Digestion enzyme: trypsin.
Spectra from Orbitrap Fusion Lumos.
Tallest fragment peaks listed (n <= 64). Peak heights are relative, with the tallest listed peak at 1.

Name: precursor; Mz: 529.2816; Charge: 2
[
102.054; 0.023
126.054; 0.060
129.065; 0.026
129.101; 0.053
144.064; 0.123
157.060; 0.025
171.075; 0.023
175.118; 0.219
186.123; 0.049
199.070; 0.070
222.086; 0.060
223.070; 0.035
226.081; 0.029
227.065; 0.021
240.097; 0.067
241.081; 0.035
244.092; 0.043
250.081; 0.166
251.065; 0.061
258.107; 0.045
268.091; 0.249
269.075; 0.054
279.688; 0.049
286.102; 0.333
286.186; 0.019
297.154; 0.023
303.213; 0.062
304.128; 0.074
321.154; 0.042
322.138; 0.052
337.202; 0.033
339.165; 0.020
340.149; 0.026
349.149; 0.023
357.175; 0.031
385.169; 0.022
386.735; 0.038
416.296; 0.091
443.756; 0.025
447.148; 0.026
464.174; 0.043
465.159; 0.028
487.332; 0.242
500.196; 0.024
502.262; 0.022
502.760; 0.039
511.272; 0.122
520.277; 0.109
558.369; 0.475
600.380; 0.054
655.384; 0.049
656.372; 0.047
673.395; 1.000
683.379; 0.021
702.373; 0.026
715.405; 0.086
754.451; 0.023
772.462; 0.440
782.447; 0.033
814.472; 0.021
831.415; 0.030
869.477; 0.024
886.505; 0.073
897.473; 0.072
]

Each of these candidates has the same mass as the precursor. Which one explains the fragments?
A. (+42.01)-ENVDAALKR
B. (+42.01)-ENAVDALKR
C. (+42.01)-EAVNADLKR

A = (+42.01)-ENVDAALKR.

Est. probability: 0.90
Assignments:
- imm. E, 102.054
- a(1), 144.064
- y(1), 175.118
- a(2), 258.107
- b(2)-18, 268.091
- b(2)-17, 269.075
- y(5)^2, 279.688
- b(2), 286.102
- y(2)-17, 286.186
- y(2), 303.213
- y(6)^2, 337.202
- a(3), 357.175
- b(3), 385.169
- y(7)^2, 386.735
- y(3), 416.296
- y(8)^2, 443.756
- y(4), 487.332
- b(4), 500.196
- precursor-18^2, 520.277
- y(5), 558.369
- y(6)-18, 655.384
- y(6)-17, 656.372
- y(6), 673.395
- y(7)-18, 754.451
- y(7), 772.462
- y(8)-17, 869.477
- y(8), 886.505